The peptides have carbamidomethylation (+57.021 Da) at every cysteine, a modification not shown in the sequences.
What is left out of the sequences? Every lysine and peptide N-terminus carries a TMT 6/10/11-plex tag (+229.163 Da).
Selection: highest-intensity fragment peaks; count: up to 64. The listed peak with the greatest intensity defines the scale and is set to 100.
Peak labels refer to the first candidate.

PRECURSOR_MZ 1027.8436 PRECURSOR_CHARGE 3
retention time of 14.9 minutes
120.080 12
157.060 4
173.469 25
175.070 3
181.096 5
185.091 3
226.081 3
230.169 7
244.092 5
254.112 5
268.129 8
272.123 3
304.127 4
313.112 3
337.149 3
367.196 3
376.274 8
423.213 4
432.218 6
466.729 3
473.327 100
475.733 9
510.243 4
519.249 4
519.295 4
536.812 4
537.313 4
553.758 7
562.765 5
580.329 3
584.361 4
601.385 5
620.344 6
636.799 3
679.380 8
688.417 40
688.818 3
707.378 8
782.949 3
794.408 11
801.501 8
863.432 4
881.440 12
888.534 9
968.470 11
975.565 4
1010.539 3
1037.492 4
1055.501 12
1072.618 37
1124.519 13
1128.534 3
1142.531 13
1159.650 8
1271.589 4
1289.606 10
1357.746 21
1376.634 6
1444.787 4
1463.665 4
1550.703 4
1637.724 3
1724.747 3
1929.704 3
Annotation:
y1 +K: 376.274
y2 +P: 473.327
y3 +Q: 601.385
y4 +S: 688.417
y5 +I: 801.501
y6 +S: 888.534
y7 +S: 975.565
y8 +P: 1072.618
y8++: 536.812
y9 +S: 1159.650
y9++: 580.329
y11 +PT: 1357.746
y11++: 679.380
y12 +S: 1444.787
b3 +STT: 519.295
b4 +T: 620.344
b5 +S: 707.378
b6 +S: 794.408
b7 +S: 881.440
b8 +S: 968.470
b9 +S: 1055.501
b10 +S: 1142.531
b11 +F: 1289.606
b12 +S: 1376.634
b13 +S: 1463.665
b14 +S: 1550.703
b15 +S: 1637.724
b16 +S: 1724.747
y3-NH3: 584.361
b7-H2O: 863.432
b9-H2O: 1037.492
b10-H2O: 1124.519
b11-H2O: 1271.589
internal SS-H2O: 157.060
internal SS: 175.070
internal SP: 185.091
internal SSP-H2O: 254.112
internal SSP: 272.123
imm(F): 120.080
cleaved tag: 230.169
y8++ 13C: 537.313
Candidate: STTTSSSSSSFSSSSSPTSPSSISQPK - 99%
Modifications: only the fixed ones
Chemical formula: C121[13C]8H211N31[15N]2O53
Calculated mass: 3080.5039 Da
Share of listed intensity explained: 79%
Organism: Chaetomium thermophilum
Observed mass: 3080.509 Da
Termini: one end was not made by the enzyme
Stretches of unproven order: S1-T3, P17-T18

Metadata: Taxonomy: Thermochaetoides thermophila. Experimental condition: strain: CGMCC 3.17990; material: mycelium; medium: CCM medium; time: 3 days growth; temperature: 30, 50 and 55 °C mixed in one TMT set; fraction: 10. Peptides were generated by digestion with trypsin. Recorded with HCD fragmentation (instrument: Q Exactive Plus).